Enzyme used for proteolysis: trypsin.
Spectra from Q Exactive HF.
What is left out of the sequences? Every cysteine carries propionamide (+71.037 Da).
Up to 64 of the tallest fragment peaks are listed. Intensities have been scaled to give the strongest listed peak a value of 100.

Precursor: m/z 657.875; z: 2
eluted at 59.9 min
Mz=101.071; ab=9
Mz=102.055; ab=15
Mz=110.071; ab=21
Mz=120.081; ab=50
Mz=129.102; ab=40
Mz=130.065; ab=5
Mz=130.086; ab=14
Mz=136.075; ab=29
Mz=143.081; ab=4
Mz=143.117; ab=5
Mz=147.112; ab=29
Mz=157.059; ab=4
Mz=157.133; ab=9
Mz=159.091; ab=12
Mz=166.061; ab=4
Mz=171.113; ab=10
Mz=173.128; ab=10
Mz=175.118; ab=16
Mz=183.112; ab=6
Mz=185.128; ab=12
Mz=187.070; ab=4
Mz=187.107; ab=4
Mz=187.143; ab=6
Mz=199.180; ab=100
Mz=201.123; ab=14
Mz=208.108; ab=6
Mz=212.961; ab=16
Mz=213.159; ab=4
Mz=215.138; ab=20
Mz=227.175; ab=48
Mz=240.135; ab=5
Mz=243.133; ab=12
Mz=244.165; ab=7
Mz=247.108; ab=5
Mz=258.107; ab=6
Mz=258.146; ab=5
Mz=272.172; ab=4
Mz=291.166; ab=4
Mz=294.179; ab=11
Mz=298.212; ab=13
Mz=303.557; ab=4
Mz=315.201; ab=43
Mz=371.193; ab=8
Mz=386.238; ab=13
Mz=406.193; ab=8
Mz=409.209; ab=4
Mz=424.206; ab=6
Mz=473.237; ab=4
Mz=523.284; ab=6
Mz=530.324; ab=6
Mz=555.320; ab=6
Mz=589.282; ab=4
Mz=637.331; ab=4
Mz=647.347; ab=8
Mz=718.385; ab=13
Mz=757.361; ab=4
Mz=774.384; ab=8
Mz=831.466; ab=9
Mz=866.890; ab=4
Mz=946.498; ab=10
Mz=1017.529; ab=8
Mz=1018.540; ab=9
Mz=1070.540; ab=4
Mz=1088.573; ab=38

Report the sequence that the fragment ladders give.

The precursor's neutral mass is 1313.735 Da, given m/z 657.875 and charge 2+.

The y ions, taken from the C-terminus, build up from water plus a proton (19.018):
y1 147.112: +128.094 = K
y3 315.201: +168.089 = a gap, perhaps A + P
y4 386.238: +71.037 = A
y6 647.347: +261.109 = a gap, perhaps F + N
y7 718.385: +71.038 = A
y8 831.466: +113.081 = L/I
y9 946.498: +115.032 = D
y10 1017.529: +71.031 = A
y11 1088.573: +71.044 = A
Taking the last y ion from MH+ leaves 226.17 = maybe L/I + L/I

b ladder, read from the N-terminal end, beginning with a proton (1.007):
b2 227.175: +226.168 = maybe L/I + L/I
b3 298.212: +71.037 = A

The steps fix <226.168>AADLA<261.109>A<168.089>K, where a mass stands for residues that they leave open. L stands for leucine or isoleucine, which have the same mass.

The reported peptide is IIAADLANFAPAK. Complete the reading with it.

II accounts for the 226.168 gap (calc. 226.168).
NF accounts for the 261.109 gap (calc. 261.111).
PA accounts for the 168.089 gap (calc. 168.090).
Whole peptide: calculated 1313.734 Da, measured 1313.735.

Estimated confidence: 0.99
Peak annotations:
120.081 → immonium F
129.102 → y(1)-H2O
130.086 → y(1)-NH3
143.081 → int AA
147.112 → y(1)
157.133 → int IA-CO
185.128 → int IA
187.070 → int AD
199.180 → a(2)
201.123 → y(2)-NH3
227.175 → b(2)
240.135 → int APA
258.107 → int AAD
298.212 → b(3)
315.201 → y(3)
371.193 → int IAAD
386.238 → y(4)
647.347 → y(6)
718.385 → y(7)
831.466 → y(8)
946.498 → y(9)
1017.529 → y(10)
1018.540 → y(10) isotope
1088.573 → y(11)